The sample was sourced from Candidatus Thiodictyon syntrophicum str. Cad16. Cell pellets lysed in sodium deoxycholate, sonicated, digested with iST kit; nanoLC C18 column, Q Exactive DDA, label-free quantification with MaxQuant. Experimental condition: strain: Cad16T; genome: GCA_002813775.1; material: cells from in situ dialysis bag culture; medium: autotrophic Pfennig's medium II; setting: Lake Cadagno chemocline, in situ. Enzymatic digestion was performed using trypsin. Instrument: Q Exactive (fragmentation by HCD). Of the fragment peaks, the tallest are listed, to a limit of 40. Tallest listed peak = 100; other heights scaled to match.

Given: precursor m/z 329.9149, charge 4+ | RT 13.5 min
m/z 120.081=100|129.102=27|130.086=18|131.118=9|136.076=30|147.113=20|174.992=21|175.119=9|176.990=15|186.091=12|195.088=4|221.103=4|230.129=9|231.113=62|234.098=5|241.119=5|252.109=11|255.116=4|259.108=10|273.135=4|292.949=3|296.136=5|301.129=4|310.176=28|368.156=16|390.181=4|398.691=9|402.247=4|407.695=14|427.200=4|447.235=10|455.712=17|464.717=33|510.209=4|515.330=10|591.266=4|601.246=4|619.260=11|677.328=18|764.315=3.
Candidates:
1. IQFGGHTEHYK (almost certain)
Modified residues: none
Precursor error: -0.3 ppm
Explained intensity: 64%
Bonds covered: 6 of 10
Protein's organism: Candidatus Thiodictyon
Stretches of unproven order: I1-F3, T7-E8
Ions assigned: {"y1": 147.113, "y2": 310.176, "y3": 447.235, "y5": 677.328, "y6²⁺": 407.695, "y8²⁺": 464.717, "y1-H2O": 129.102, "y1-NH3": 130.086, "y6-H2O²⁺": 398.691, "y8-H2O²⁺": 455.712, "b8-NH3²⁺": 427.200, "internal-GH": 195.088, "internal-GGH": 252.109, "internal-HY-CO": 273.135, "internal-GHT": 296.136, "internal-HY": 301.129, "internal-HTE": 368.156, "Imm-F": 120.081, "Imm-Y": 136.076}